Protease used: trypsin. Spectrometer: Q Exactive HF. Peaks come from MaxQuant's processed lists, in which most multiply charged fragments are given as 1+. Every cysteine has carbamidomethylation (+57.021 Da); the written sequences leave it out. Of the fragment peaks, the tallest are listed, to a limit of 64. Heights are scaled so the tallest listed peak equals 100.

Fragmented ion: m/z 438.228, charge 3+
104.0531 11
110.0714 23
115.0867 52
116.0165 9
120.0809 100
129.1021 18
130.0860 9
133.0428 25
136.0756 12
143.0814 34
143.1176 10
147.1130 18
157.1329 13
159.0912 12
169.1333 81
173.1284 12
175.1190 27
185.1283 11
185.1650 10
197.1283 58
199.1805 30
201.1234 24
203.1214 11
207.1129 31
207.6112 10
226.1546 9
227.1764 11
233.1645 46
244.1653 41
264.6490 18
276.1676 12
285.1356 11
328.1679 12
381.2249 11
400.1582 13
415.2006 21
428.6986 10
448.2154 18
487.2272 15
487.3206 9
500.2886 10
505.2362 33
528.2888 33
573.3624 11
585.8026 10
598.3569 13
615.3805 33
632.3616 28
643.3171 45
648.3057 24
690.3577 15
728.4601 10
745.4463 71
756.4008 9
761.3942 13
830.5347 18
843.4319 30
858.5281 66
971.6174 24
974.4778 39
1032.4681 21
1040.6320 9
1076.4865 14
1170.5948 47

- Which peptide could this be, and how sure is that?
    AAPVMSIDFHPK	almost certain

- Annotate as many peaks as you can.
  147.1130 is y1 | 244.1653 is y2 | 381.2249 is y3 | 528.2888 is y4 | 264.6490 is y4^2 | 643.3171 is y5 | 756.4008 is y6 | 843.4319 is y7 | 974.4778 is y8 | 1170.5948 is y10 | 585.8026 is y10^2 | 143.0814 is b2 | 129.1021 is y1-H2O | 130.0860 is y1-NH3 | 226.1546 is y2-H2O | 115.0867 is a2 | 328.1679 is int PVM | 400.1582 is int DFH | 415.2006 is int PVMS | 104.0531 is immonium M | 110.0714 is immonium H | 120.0809 is immonium F

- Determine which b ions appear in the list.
  b2.